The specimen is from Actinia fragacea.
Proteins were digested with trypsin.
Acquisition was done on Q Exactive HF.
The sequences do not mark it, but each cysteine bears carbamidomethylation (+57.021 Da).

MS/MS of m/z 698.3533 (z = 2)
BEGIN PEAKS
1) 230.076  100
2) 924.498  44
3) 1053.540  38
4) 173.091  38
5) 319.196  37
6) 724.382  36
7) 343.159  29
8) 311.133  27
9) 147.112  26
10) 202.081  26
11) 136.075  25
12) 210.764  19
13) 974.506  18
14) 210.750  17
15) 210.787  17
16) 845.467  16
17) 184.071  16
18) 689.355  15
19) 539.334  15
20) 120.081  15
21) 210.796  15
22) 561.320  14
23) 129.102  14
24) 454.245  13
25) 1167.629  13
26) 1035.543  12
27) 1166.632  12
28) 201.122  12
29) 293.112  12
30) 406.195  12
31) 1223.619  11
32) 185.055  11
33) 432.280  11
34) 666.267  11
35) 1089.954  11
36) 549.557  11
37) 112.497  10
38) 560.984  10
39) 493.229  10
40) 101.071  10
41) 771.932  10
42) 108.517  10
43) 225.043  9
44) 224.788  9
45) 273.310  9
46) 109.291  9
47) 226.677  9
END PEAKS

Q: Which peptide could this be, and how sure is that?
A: NDLESLYEITAK, probability 0.99

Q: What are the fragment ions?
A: 147.11 y1, 319.20 y3, 432.28 y4, 561.32 y5, 724.38 y6, 924.50 y8, 1053.54 y9, 1166.63 y10, 230.08 b2, 343.16 b3, 129.10 y1-H2O, 201.12 y2-NH3, 454.25 y8-NH3++, 202.08 a2, 173.09 internal TA, 293.11 internal YE, 406.20 internal LYE, 493.23 internal ESLY, 136.08 imm. Y, 1167.63 y10 M+1